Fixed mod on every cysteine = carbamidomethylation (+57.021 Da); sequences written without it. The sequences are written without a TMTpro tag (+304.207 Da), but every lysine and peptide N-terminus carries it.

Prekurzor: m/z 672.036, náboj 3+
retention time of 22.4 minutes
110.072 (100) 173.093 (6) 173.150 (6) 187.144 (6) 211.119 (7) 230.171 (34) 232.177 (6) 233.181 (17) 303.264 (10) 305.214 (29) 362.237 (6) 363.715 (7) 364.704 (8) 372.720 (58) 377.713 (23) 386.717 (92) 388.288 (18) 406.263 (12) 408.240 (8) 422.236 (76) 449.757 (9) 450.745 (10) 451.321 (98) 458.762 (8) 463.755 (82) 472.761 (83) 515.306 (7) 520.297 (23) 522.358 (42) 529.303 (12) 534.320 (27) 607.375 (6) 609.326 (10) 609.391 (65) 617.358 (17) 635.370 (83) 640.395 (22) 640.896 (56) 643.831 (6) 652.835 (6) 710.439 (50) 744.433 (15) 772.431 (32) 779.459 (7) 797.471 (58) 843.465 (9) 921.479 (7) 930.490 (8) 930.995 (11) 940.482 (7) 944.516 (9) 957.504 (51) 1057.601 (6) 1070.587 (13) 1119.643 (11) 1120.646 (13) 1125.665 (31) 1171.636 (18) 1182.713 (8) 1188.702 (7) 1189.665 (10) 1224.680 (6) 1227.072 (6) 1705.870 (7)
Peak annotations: 110.072 Imm-H, 173.093 internal AT, 305.214 tag ion, 377.713 b(4)-H2O++, 386.717 b(4)++, 406.263 b(1), 422.236 b(5)++, 451.321 y(1), 463.755 b(6)-H2O++, 472.761 b(6)++, 520.297 b(7)-H2O++, 522.358 y(2), 529.303 b(7)++, 534.320 b(2), 607.375 a(3), 609.391 y(3), 617.358 b(3)-H2O, 635.370 b(3), 643.831 b(9)-H2O++, 652.835 b(9)++, 710.439 y(4), 744.433 a(4), 772.431 b(4), 779.459 y(5)-H2O, 797.471 y(5), 843.465 b(5), 940.482 y(6)-NH3, 944.516 b(6), 957.504 y(6), 1057.601 b(7), 1070.587 y(7), 1171.636 y(8)
ID: TQTHATLCSTSAK [very high]
Calculated mass: 2013.0810 Da
Protein match: Dihydropyrimidine dehydrogenase [NADP(+)] (DPYD, Q12882)
Residues whose order the peaks leave open: none

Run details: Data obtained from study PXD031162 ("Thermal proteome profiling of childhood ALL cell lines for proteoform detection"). Species of origin: Homo sapiens. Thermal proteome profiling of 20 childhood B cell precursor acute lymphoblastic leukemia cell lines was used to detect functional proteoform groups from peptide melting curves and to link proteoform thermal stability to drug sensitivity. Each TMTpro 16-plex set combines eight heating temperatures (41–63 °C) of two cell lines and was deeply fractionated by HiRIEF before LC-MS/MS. Peptides were generated by digestion with trypsin. Mass spectrometer Q Exactive HF, fragmentation HCD.